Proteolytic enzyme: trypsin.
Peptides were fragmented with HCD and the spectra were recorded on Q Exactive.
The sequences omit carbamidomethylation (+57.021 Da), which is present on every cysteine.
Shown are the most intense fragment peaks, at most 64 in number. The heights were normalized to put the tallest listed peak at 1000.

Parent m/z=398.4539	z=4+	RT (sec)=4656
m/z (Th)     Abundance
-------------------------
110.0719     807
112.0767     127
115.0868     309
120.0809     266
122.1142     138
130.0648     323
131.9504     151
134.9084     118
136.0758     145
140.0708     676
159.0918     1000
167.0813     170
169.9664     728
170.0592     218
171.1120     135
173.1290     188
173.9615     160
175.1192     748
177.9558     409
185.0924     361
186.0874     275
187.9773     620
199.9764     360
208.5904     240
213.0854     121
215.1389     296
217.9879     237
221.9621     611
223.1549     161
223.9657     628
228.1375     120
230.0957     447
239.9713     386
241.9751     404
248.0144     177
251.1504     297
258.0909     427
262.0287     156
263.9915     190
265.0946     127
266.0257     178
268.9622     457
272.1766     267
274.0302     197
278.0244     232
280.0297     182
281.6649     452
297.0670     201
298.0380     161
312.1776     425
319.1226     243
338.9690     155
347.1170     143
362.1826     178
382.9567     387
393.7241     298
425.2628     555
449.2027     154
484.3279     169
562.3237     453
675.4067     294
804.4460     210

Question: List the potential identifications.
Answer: ETPCWIEIHLHR [99%]

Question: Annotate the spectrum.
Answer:
159.0918 → W immonium
110.0719 → H immonium
175.1192 → y1
425.2628 → y3
562.3237 → y4
281.6649 → y4^2
312.1776 → y2
393.7241 → y6-H2O^2
675.4067 → y5
804.4460 → y6
213.0854 → b2-H2O

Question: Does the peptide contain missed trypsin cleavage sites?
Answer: No.

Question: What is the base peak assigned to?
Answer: m/z 159.0918 represents W immonium, namely the immonium ion of tryptophan.